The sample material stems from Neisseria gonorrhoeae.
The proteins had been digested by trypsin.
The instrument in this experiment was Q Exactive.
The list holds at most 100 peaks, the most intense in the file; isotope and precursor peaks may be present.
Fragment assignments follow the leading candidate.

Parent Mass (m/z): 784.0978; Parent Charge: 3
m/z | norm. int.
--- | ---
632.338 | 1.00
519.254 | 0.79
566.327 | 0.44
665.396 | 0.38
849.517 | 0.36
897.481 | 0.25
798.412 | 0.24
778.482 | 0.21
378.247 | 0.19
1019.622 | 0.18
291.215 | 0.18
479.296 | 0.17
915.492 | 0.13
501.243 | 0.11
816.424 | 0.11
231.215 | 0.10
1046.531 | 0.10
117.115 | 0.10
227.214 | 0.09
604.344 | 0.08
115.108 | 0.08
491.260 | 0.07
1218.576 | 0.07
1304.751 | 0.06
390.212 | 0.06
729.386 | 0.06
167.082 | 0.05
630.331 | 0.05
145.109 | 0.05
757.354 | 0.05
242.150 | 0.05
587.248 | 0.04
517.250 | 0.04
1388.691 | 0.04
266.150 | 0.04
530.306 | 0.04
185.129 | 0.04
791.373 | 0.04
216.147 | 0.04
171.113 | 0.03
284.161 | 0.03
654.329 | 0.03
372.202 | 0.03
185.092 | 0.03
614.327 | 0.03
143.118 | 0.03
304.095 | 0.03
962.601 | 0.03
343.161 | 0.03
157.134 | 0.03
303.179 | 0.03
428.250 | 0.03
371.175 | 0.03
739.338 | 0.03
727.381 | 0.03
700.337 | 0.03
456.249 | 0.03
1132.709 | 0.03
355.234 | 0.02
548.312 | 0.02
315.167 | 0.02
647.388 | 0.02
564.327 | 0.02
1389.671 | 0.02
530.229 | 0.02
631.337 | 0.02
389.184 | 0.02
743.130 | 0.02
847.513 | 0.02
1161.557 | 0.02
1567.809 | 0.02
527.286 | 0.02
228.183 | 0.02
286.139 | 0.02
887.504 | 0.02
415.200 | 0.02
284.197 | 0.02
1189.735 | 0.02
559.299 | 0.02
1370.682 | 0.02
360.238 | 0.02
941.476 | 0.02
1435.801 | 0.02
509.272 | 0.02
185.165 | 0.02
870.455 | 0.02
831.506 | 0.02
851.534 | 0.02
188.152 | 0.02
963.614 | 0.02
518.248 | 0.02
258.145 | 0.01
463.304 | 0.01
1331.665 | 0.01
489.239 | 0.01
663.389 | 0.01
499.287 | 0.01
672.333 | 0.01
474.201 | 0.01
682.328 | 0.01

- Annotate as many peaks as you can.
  {"291.215": "y1", "378.247": "y2", "479.296": "y3", "566.327": "y4", "665.396": "y5", "778.482": "y6", "849.517": "y7", "962.601": "y8", "1019.622": "y9", "1132.709": "y10", "1189.735": "y11", "1304.751": "y12", "1435.801": "y13", "216.147": "b1", "303.179": "b2", "390.212": "b3", "519.254": "b4", "632.338": "b5", "729.386": "b6", "816.424": "b7", "915.492": "b8", "1046.531": "b9", "1161.557": "b10", "1218.576": "b11", "1331.665": "b12", "1388.691": "b13", "360.238": "y2-H2O", "548.312": "y4-H2O", "647.388": "y5-H2O", "831.506": "y7-H2O", "372.202": "b3-H2O", "501.243": "b4-H2O", "614.327": "b5-H2O", "798.412": "b7-H2O", "897.481": "b8-H2O", "1370.682": "b13-H2O", "188.152": "a1", "491.260": "a4", "604.344": "a5", "143.118": "int(GL-CO)", "157.134": "int(IA-CO)", "167.082": "int(PS-H2O)", "171.113": "int(GL)", "185.092": "int(PS)", "185.129": "int(IA)", "242.150": "int(GIA)", "266.150": "int(PSV-H2O)", "284.161": "int(PSV)", "284.197": "int(LGI)", "286.139": "int(N[+0.9840]GL)", "304.095": "int(MN[+0.9840]G)", "343.161": "int(N[+0.9840]GLG)", "355.234": "int(LGIA)", "415.200": "int(PSVM)", "530.229": "int(PSVMN[+0.9840])", "587.248": "int(PSVMN[+0.9840]G)", "145.109": "whole tag", "115.108": "tag reporter", "117.115": "tag reporter"}

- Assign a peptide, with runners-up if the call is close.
  [+144.1021]-ASSEIPSVMN[+0.9840]GLGIAIVSTSK[+144.1021] 99%

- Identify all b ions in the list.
  b1, b2, b3, b4, b5, b6, b7, b8, b9, b10, b11, b12 and b13.

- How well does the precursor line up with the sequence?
  Error +0.5 ppm vs. calculated m/z 784.0974.

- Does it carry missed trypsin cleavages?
  Zero missed sites.